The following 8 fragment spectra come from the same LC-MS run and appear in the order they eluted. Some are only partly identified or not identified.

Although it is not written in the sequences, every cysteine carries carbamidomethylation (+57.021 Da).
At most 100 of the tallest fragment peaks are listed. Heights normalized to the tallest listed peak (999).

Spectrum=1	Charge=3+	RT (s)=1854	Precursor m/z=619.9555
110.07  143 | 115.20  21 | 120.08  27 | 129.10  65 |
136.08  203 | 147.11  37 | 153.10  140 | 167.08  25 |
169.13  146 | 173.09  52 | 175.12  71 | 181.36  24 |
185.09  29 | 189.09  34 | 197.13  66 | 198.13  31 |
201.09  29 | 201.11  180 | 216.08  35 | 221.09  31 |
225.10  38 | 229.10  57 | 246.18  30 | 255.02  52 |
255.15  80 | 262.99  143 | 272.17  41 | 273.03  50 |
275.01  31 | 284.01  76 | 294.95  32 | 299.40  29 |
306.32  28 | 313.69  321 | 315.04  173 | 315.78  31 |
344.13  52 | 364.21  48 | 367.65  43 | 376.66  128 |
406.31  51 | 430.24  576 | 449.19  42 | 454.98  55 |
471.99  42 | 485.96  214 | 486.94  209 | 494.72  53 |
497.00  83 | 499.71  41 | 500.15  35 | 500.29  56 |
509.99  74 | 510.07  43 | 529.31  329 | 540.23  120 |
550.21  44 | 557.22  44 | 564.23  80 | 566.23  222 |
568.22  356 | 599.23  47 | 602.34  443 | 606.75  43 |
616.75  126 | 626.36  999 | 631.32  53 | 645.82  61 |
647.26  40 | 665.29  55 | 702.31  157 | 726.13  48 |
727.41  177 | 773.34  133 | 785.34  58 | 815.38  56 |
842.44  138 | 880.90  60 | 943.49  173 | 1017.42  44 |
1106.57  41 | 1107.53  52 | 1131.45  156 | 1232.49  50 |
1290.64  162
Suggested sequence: PMDSHPSYTDTPVSAPR
Assignment confidence: 0.99
Explained intensity: 63%
Bond coverage: 13 of 16
From protein: Retinoic acid receptor RXR-gamma (RXRG, P48443)
Location: 38-54
Taxon: Homo sapiens
Fragment ions: 175.12 = y1+ +R; 272.17 = y2+ +P; 430.24 = y4+ +SA; 529.31 = y5+ +V; 626.36 = y6+ +P; 313.69 = y6++; 727.41 = y7+ +T; 364.21 = y7++; 842.44 = y8+ +D; 943.49 = y9+ +T; 1290.64 = y12+ +PSY; 645.82 = y12++; 815.38 = y15++ +DSH; 880.90 = y16++ +M; 229.10 = b2+ +PM; 344.13 = b3+ +D; 568.22 = b5+ +SH; 376.66 = b7++ +PS; 1131.45 = b10+ +YTD; 566.23 = b10++; 1232.49 = b11+ +T; 616.75 = b11++; 255.15 = y2-NH3+; 550.21 = b5-H2O+; 647.26 = b6-H2O+; 367.65 = b7-H2O++; 449.19 = b8-H2O++; 499.71 = b9-H2O++; 557.22 = b10-H2O++; 201.11 = a2+; 540.23 = a5+; 167.08 = internal PS-H2O; 169.13 = internal PV-CO; 185.09 = internal PS; 197.13 = internal PV; 225.10 = internal SH; 564.23 = internal PSYTD; 110.07 = imm. H; 136.08 = imm. Y

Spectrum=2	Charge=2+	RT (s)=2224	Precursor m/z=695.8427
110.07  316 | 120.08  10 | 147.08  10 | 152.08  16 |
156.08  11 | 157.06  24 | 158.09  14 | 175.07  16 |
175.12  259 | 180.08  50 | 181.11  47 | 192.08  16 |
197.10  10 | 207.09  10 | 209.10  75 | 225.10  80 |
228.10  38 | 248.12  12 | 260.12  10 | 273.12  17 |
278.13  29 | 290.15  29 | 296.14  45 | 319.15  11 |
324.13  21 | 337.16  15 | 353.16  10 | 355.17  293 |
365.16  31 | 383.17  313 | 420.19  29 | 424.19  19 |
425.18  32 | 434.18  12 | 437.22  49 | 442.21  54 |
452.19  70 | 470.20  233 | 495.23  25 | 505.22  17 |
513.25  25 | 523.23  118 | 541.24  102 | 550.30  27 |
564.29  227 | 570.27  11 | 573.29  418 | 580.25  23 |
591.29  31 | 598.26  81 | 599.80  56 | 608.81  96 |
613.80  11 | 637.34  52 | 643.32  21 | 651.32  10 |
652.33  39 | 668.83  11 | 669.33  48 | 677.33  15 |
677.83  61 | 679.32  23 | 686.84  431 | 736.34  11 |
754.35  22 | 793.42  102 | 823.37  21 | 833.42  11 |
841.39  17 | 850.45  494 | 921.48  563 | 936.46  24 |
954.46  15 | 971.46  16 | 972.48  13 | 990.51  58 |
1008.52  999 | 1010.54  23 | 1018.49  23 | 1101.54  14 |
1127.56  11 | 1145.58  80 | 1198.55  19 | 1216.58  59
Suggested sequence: SSAHSAGVGSIFDR
Assignment confidence: 0.99
Explained intensity: 93%
Bond coverage: 12 of 13
From protein: Retinoic acid receptor RXR-gamma (RXRG, P48443)
Location: 336-349
Taxon: Homo sapiens
Fragment ions: 175.12 = y1+ +R; 290.15 = y2+ +D; 437.22 = y3+ +F; 550.30 = y4+ +I; 637.34 = y5+ +S; 793.42 = y7+ +VG; 850.45 = y8+ +G; 921.48 = y9+ +A; 1008.52 = y10+ +S; 1145.58 = y11+ +H; 573.29 = y11++; 608.81 = y12++ +A; 652.33 = y13++ +S; 175.07 = b2+ +SS; 383.17 = b4+ +AH; 470.20 = b5+ +S; 541.24 = b6+ +A; 598.26 = b7+ +G; 754.35 = b9+ +VG; 841.39 = b10+ +S; 954.46 = b11+ +I; 1101.54 = b12+ +F; 1216.58 = b13+ +D; 158.09 = y1-NH3+; 273.12 = y2-NH3+; 420.19 = y3-NH3+; 677.33 = y6-NH3+; 833.42 = y8-NH3+; 990.51 = y10-H2O+; 1127.56 = y11-H2O+; 564.29 = y11-H2O++; 599.80 = y12-H2O++; 643.32 = y13-H2O++; 157.06 = b2-H2O+; 228.10 = b3-H2O+; 365.16 = b4-H2O+; 452.19 = b5-H2O+; 523.23 = b6-H2O+; 580.25 = b7-H2O+; 679.32 = b8-H2O+; 736.34 = b9-H2O+; 823.37 = b10-H2O+; 936.46 = b11-H2O+; 1198.55 = b13-H2O+; 147.08 = a2+; 355.17 = a4+; 442.21 = a5+; 513.25 = a6+; 570.27 = a7+; 686.84 = precursor-H2O++; 181.11 = internal AH-CO; 197.10 = internal HS-CO; 207.09 = internal HS-H2O; 209.10 = internal AH; 225.10 = internal HS; 278.13 = internal SAH-H2O; 296.14 = internal SAH; 353.16 = internal HSAG; 110.07 = imm. H; 120.08 = imm. F

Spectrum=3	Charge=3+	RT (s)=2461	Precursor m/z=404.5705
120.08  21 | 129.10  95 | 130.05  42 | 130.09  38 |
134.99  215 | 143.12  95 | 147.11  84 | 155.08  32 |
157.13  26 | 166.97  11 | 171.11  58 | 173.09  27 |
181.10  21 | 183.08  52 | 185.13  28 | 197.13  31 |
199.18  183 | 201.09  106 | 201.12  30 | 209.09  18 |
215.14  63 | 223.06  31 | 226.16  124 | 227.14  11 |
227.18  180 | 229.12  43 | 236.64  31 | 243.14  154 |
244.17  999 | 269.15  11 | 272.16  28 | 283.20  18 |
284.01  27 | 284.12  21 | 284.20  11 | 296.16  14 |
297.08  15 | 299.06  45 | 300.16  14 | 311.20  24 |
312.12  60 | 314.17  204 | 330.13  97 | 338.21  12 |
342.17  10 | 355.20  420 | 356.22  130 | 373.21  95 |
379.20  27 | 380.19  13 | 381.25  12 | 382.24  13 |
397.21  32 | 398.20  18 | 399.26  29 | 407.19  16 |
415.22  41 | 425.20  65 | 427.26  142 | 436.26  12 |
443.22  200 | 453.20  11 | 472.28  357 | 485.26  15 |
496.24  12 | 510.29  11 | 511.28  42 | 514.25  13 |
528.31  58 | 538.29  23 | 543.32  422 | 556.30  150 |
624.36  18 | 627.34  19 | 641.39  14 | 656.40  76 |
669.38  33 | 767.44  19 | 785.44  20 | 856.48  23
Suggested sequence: ILEAELAVEPK
Assignment confidence: 0.99
Explained intensity: 84%
Bond coverage: 9 of 10
Fragment ions: 147.11 = y1+ +K; 244.17 = y2+ +P; 373.21 = y3+ +E; 472.28 = y4+ +V; 236.64 = y4++; 543.32 = y5+ +A; 272.16 = y5++; 656.40 = y6+ +L; 785.44 = y7+ +E; 856.48 = y8+ +A; 227.18 = b2+ +IL; 356.22 = b3+ +E; 427.26 = b4+ +A; 556.30 = b5+ +E; 669.38 = b6+ +L; 129.10 = y1-H2O+; 130.09 = y1-NH3+; 226.16 = y2-H2O+; 227.14 = y2-NH3+; 355.20 = y3-H2O+; 767.44 = y7-H2O+; 338.21 = b3-H2O+; 538.29 = b5-H2O+; 199.18 = a2+; 399.26 = a4+; 528.31 = a5+; 641.39 = a6+; 143.12 = internal AV-CO; 157.13 = internal LA-CO; 171.11 = internal AV; 173.09 = internal EA-CO; 183.08 = internal EA-H2O; 185.13 = internal LA; 201.09 = internal EA; 201.12 = internal VE-CO; 215.14 = internal LE-CO; 229.12 = internal VE; 243.14 = internal LE; 284.20 = internal LAV; 296.16 = internal LEA-H2O; 300.16 = internal AVE; 312.12 = internal EAE-H2O; 314.17 = internal LEA; 330.13 = internal EAE; 397.21 = internal AVEP; 443.22 = internal LEAE

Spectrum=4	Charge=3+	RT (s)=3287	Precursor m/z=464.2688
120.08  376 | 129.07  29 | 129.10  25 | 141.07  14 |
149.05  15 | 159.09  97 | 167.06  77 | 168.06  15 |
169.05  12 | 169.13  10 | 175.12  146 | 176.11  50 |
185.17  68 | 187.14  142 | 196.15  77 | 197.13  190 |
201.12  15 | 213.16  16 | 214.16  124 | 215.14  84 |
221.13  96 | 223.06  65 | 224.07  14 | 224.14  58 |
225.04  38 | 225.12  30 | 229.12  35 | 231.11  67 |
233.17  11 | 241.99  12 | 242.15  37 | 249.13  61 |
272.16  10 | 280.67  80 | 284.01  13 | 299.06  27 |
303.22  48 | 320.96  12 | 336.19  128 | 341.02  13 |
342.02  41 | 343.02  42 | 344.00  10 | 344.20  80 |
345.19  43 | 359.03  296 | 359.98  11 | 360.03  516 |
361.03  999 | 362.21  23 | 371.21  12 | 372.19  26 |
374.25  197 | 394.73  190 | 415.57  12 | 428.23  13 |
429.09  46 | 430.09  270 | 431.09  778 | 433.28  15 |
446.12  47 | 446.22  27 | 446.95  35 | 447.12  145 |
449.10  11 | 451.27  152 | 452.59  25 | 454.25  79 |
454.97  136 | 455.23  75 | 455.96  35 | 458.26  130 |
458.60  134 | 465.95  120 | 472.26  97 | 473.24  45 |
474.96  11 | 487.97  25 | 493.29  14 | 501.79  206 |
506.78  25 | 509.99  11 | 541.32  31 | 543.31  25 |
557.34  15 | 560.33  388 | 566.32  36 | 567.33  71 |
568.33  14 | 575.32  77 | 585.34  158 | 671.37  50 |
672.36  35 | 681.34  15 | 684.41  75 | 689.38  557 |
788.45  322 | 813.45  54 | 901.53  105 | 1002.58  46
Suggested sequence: QLFTLVEWAKR
Assignment confidence: 0.99
Explained intensity: 53%
Bond coverage: 9 of 10
Fragment ions: 175.12 = y1+ +R; 303.22 = y2+ +K; 374.25 = y3+ +A; 560.33 = y4+ +W; 280.67 = y4++; 689.38 = y5+ +E; 345.19 = y5++; 788.45 = y6+ +V; 394.73 = y6++; 901.53 = y7+ +L; 451.27 = y7++; 1002.58 = y8+ +T; 501.79 = y8++; 575.32 = y9++ +F; 242.15 = b2+ +QL; 543.31 = y4-NH3+; 272.16 = y4-NH3++; 671.37 = y5-H2O+; 336.19 = y5-H2O++; 566.32 = y9-H2O++; 224.14 = b2-H2O+; 225.12 = b2-NH3+; 371.21 = b3-H2O+; 372.19 = b3-NH3+; 472.26 = b4-H2O+; 473.24 = b4-NH3+; 585.34 = b5-H2O+; 684.41 = b6-H2O+; 813.45 = b7-H2O+; 214.16 = a2+; 458.26 = precursor-H2O+++; 185.17 = internal LV-CO; 187.14 = internal TL-CO; 197.13 = internal TL-H2O; 201.12 = internal VE-CO; 213.16 = internal LV; 215.14 = internal TL; 221.13 = internal FT-CO; 229.12 = internal VE; 231.11 = internal FT-H2O; 249.13 = internal FT; 344.20 = internal LFT-H2O; 362.21 = internal LFT; 120.08 = imm. F; 159.09 = imm. W; 458.60 = precursor-H2O+++ isotope

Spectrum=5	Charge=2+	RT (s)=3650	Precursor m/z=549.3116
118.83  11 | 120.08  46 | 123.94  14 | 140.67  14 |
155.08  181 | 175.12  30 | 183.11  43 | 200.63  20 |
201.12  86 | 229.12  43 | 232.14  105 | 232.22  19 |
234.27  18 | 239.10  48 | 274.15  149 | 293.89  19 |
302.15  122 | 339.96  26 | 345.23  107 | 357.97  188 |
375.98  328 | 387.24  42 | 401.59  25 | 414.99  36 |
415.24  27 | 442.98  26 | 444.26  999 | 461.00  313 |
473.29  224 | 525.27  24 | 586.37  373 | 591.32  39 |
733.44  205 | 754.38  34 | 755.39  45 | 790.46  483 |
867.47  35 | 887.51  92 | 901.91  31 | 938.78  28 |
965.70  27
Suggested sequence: [Gln->pyro-Glu]-QVPGFLQLGR
Assignment confidence: 0.99
Explained intensity: 64%
Bond coverage: 8 of 9
From protein: Oxysterols receptor LXR-beta (NR1H2, P55055)
Location: 287-296
Taxon: Homo sapiens
Fragment ions: 175.12 = y1+ +R; 232.14 = y2+ +G; 345.23 = y3+ +L; 473.29 = y4+ +Q; 586.37 = y5+ +L; 733.44 = y6+ +F; 790.46 = y7+ +G; 887.51 = y8+ +P; 444.26 = y8++; 183.11 = a2+; 155.08 = internal PG; 302.15 = internal PGF; 415.24 = internal PGFL; 120.08 = imm. F

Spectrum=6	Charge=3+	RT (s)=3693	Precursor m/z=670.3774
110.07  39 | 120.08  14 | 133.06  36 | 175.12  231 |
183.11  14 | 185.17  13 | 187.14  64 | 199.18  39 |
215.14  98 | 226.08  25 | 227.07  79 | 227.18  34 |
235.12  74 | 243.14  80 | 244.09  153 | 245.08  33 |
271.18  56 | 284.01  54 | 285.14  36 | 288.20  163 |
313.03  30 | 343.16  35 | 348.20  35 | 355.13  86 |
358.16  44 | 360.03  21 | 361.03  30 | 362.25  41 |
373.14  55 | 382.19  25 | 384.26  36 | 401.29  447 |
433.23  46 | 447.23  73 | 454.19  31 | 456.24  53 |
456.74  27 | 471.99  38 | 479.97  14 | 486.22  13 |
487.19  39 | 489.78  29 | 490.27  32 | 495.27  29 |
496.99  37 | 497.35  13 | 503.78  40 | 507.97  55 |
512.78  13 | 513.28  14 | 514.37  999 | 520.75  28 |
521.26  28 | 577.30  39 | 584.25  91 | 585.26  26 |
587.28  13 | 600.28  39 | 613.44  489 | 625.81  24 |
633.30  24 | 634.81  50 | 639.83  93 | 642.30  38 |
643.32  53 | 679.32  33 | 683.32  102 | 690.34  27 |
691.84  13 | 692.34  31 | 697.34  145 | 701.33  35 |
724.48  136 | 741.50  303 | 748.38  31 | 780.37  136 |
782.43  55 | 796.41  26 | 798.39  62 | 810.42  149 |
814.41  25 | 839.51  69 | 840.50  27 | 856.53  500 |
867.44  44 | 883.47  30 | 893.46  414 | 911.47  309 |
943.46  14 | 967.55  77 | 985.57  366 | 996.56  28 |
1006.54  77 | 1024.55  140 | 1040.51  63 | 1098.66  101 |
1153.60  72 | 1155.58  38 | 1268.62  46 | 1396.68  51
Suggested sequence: IPHFSDLTLEDQVILLR
Assignment confidence: 0.99
Explained intensity: 82%
Bond coverage: 13 of 16
From protein: Retinoic acid receptor RXR-gamma (RXRG, P48443)
Location: 287-303
Taxon: Homo sapiens
Fragment ions: 175.12 = y1+ +R; 288.20 = y2+ +L; 401.29 = y3+ +L; 514.37 = y4+ +I; 613.44 = y5+ +V; 741.50 = y6+ +Q; 856.53 = y7+ +D; 985.57 = y8+ +E; 1098.66 = y9+ +L; 348.20 = b3+ +IPH; 495.27 = b4+ +F; 697.34 = b6+ +SD; 810.42 = b7+ +L; 911.47 = b8+ +T; 1024.55 = b9+ +L; 512.78 = b9++; 1153.60 = b10+ +E; 577.30 = b10++; 1268.62 = b11+ +D; 634.81 = b11++; 1396.68 = b12+ +Q; 748.38 = b13++ +V; 271.18 = y2-NH3+; 384.26 = y3-NH3+; 497.35 = y4-NH3+; 724.48 = y6-NH3+; 839.51 = y7-NH3+; 967.55 = y8-H2O+; 679.32 = b6-H2O+; 893.46 = b8-H2O+; 447.23 = b8-H2O++; 1006.54 = b9-H2O+; 503.78 = b9-H2O++; 625.81 = b11-H2O++; 796.41 = b14-NH3++; 782.43 = a7+; 883.47 = a8+; 996.56 = a9+; 187.14 = internal LT-CO; 199.18 = internal IL-CO; 215.14 = internal LT; 227.07 = internal ED-H2O; 227.18 = internal IL; 235.12 = internal PH; 243.14 = internal LE; 244.09 = internal DQ; 245.08 = internal ED; 285.14 = internal HF; 343.16 = internal DQV; 355.13 = internal EDQ-H2O; 358.16 = internal LED; 373.14 = internal EDQ; 382.19 = internal PHF; 486.22 = internal LEDQ; 487.19 = internal HFSD; 584.25 = internal PHFSD; 110.07 = imm. H; 120.08 = imm. F; 513.28 = b9++ isotope

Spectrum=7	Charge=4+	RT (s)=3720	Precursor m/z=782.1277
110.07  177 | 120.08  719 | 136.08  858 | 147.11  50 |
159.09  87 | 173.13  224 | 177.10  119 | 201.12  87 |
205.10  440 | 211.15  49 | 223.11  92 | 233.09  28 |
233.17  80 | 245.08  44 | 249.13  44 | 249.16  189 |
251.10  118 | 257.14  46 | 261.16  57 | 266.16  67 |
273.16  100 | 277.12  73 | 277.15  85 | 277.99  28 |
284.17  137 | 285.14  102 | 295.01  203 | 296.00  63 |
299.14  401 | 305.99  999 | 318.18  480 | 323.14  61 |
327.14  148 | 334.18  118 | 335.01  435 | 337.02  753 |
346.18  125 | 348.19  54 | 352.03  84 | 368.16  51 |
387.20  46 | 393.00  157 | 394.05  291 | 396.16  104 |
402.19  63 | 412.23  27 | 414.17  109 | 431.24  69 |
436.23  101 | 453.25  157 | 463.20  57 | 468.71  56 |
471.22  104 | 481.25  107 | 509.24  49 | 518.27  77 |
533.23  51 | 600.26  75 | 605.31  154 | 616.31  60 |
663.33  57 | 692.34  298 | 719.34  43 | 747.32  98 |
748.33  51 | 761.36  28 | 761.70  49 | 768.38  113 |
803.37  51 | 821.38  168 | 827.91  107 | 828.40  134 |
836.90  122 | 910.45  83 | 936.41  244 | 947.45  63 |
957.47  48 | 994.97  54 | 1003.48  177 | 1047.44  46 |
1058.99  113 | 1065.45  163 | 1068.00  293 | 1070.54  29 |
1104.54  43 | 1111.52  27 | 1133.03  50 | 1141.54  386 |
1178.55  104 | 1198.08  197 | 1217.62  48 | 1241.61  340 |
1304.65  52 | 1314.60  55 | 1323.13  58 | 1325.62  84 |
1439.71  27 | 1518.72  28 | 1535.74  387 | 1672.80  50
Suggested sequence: FGLYYSLFEWFHPLFLEDESSSFHK
Assignment confidence: 0.99
Explained intensity: 69%
Bond coverage: 22 of 24
From protein: Plasma alpha-L-fucosidase (FUCA2, Q9BTY2)
Location: 177-201
Taxon: Homo sapiens
Fragment ions: 147.11 = y1+ +K; 284.17 = y2+ +H; 431.24 = y3+ +F; 518.27 = y4+ +S; 605.31 = y5+ +S; 692.34 = y6+ +S; 821.38 = y7+ +E; 936.41 = y8+ +D; 468.71 = y8++; 1065.45 = y9+ +E; 533.23 = y9++; 1178.55 = y10+ +L; 1325.62 = y11+ +F; 1535.74 = y13+ +PL; 768.38 = y13++; 1672.80 = y14+ +H; 836.90 = y14++; 910.45 = y15++ +F; 1003.48 = y16++ +W; 1068.00 = y17++ +E; 1141.54 = y18++ +F; 761.36 = y18+++; 1198.08 = y19++ +L; 1241.61 = y20++ +S; 1323.13 = y21++ +Y; 205.10 = b2+ +FG; 318.18 = b3+ +L; 481.25 = b4+ +Y; 266.16 = y2-H2O+; 803.37 = y7-H2O+; 402.19 = y7-H2O++; 1047.44 = y9-H2O+; 1518.72 = y13-NH3+; 827.91 = y14-H2O++; 994.97 = y16-NH3++; 1058.99 = y17-H2O++; 1133.03 = y18-NH3++; 1314.60 = y21-NH3++; 177.10 = a2+; 453.25 = a4+; 173.13 = internal SL-CO; 201.12 = internal SL; 211.15 = internal PL; 223.11 = internal YS-CO; 233.09 = internal YS-H2O; 233.17 = internal LF-CO; 245.08 = internal ED; 249.13 = internal FE-CO; 251.10 = internal YS; 257.14 = internal FH-CO; 261.16 = internal LF; 277.12 = internal FE; 285.14 = internal FH; 299.14 = internal YY-CO; 327.14 = internal YY; 334.18 = internal GLY; 348.19 = internal SLF; 396.16 = internal YYS-H2O; 414.17 = internal YYS; 463.20 = internal FEW; 471.22 = internal WFH; 600.26 = internal EWFH; 110.07 = imm. H; 120.08 = imm. F; 136.08 = imm. Y; 159.09 = imm. W; 761.70 = y18+++ isotope; 828.40 = y14-H2O++ isotope

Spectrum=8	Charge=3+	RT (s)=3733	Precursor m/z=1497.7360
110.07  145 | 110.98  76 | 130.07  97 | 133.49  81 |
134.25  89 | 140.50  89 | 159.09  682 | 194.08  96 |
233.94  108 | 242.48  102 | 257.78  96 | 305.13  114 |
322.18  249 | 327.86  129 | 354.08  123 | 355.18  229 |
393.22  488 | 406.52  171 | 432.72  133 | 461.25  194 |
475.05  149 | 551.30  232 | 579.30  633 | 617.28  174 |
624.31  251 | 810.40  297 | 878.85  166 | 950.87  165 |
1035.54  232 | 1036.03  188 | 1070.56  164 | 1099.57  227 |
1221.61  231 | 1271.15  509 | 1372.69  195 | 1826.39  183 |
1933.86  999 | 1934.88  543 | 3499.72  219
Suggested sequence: [Gln->pyro-Glu]-QLPAWFDQAKFGIFIHWGVFSVPSFGSEWFWWYWQK
Assignment confidence: 0.60
Fragment ions: 461.25 = y3+ +WQK; 624.31 = y4+ +Y; 810.40 = y5+ +W; 1933.86 = y14+; 322.18 = b3+ +[Gln->pyro-Glu]-QLP; 393.22 = b4+ +A; 579.30 = b5+ +W; 1372.69 = b12+; 1221.61 = b21-NH3++; 1271.15 = b22-NH3++; 551.30 = a5+; 355.18 = internal PAW; 617.28 = internal PAWFD; 110.07 = imm. H; 159.09 = imm. W

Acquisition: The analysed material came from Homo sapiens. Digestion of the proteins employed trypsin. The peptide ions were fragmented by HCD.